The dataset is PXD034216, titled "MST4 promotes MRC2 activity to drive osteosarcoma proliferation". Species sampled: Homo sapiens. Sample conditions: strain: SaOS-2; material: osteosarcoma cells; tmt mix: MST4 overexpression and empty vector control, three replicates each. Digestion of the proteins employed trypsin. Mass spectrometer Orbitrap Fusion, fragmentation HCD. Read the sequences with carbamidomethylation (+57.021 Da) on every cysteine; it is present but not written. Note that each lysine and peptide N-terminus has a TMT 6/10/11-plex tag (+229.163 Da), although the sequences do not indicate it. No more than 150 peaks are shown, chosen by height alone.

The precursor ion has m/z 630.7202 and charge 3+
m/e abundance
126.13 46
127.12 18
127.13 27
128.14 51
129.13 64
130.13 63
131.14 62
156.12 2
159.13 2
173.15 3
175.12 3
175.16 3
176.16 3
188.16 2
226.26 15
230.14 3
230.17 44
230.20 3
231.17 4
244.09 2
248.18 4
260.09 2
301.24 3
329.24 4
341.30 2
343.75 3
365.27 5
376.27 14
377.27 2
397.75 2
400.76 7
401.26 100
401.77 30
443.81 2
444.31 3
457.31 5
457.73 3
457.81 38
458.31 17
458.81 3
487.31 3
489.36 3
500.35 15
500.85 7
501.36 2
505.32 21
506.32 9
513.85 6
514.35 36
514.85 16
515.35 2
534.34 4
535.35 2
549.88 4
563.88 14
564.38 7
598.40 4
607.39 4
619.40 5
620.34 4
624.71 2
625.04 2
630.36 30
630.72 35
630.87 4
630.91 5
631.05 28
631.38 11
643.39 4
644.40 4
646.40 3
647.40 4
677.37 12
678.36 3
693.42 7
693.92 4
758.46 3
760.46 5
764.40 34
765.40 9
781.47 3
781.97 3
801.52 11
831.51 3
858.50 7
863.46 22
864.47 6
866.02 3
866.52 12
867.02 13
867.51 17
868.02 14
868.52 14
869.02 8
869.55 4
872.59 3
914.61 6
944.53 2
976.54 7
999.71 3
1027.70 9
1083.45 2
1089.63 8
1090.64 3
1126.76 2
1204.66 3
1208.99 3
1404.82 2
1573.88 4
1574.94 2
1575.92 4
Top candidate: VKDLIVSGDEK (almost certain)
Mods: only the fixed ones
Chemical formula: C76[13C]12H151N16[15N]3O25
Monoisotopic mass: 1889.1442 Da
Error: -2.9 ppm
Intensity explained: 75%
Protein match: Gem-associated protein 5 (GEMIN5, Q8TEQ6)
Measured neutral mass: 1889.139 Da
Order taken from the database: none
What each peak is: 376.27 -> y1 | 505.32 -> y2 | 620.34 -> y3 | 677.37 -> y4 | 764.40 -> y5 | 863.46 -> y6 | 976.54 -> y7 | 1089.63 -> y8 | 1204.66 -> y9 | 781.47 -> y10++ | 329.24 -> b1 | 343.75 -> b2++ | 801.52 -> b3 | 401.26 -> b3++ | 914.61 -> b4 | 457.81 -> b4++ | 1027.70 -> b5 | 514.35 -> b5++ | 1126.76 -> b6 | 563.88 -> b6++ | 607.39 -> b7++ | 693.42 -> b9++ | 487.31 -> y2-H2O | 598.40 -> b7-H2O++ | 301.24 -> a1 | 624.71 -> parent-H2O+++ | 630.72 -> parent+++ | 260.09 -> int. SGD | 230.17 -> intact tag | 126.13 -> tag reporter | 127.12 -> tag reporter | 127.13 -> tag reporter | 128.14 -> tag reporter | 129.13 -> tag reporter | 130.13 -> tag reporter | 131.14 -> tag reporter | 231.17 -> intact tag isotope | 377.27 -> y1 isotope | 401.77 -> b3++ isotope | 458.31 -> b4++ isotope | 458.81 -> b4++ 2nd isotope | 506.32 -> y2 isotope | 514.85 -> b5++ isotope | 515.35 -> b5++ 2nd isotope | 564.38 -> b6++ isotope | 625.04 -> parent-H2O+++ isotope | 631.05 -> parent+++ isotope | 631.38 -> parent+++ 2nd isotope | 693.92 -> b9++ isotope | 765.40 -> y5 isotope | 781.97 -> y10++ isotope | 1090.64 -> y8 isotope